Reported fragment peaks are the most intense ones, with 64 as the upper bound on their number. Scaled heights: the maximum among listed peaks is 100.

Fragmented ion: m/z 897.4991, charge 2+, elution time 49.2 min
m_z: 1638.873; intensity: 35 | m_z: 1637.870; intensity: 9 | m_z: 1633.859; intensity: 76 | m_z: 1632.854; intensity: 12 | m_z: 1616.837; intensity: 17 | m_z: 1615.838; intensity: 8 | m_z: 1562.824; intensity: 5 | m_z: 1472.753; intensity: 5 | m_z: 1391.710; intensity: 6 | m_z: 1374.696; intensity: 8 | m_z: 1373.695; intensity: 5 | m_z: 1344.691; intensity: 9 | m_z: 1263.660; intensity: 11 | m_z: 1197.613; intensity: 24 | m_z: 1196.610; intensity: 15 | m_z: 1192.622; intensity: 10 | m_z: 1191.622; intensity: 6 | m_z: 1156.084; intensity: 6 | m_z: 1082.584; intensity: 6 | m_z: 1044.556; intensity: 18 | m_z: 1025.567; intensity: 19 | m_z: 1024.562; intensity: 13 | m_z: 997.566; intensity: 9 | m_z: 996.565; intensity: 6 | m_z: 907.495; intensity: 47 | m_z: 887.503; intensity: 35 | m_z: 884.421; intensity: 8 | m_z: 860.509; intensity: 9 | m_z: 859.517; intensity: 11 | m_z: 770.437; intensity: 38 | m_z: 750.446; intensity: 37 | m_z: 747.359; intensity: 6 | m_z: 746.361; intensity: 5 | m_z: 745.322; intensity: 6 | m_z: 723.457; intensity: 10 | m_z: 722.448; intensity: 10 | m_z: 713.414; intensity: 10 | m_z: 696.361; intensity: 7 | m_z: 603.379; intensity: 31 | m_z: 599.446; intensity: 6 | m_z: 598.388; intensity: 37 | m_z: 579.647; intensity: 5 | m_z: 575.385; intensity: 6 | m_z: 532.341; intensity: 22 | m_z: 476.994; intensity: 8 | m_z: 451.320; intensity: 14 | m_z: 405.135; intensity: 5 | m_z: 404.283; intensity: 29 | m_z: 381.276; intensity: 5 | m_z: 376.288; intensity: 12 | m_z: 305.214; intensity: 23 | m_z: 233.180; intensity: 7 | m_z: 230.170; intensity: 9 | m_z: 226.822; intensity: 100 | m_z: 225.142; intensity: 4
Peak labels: whole tag = 305.21; a1+ = 376.29; b1+ = 404.28; y1+ = 451.32; b2+ = 532.34; a3+ = 575.39; y2+ = 598.39; b3+ = 603.38; y3+ = 713.41; a4+ = 722.45; b4+ = 750.45; y4+ = 770.44; b5+ = 887.50; y5+ = 907.50; a6+ = 996.57; b6+ = 1024.56; y6+ = 1044.56; y7+ = 1191.62; b8+ = 1196.61; y9-NH3+ = 1373.70; y9-NH3+ M+1 = 1374.70
Candidate: [TMTpro]-VQAFHHGDFK[TMTpro] (confident)
Modifications: a TMTpro tag on the N-terminus and a TMTpro tag on K10
Calculated monoisotopic mass: 1792.9870 Da
Precursor mass error: -1.9 ppm
Bond coverage: 9 of 9
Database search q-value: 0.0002
Observed mass: 1792.984 Da

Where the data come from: The sample was prepared from Bdellovibrio bacteriovorus HD100. The sample: strain: HD100 and K-12 MG1655; material: cell pellet; genotype: wild type; medium: Ca/HEPES buffer. Peptides were generated by digestion with trypsin. The measurements were made on Orbitrap Fusion Lumos.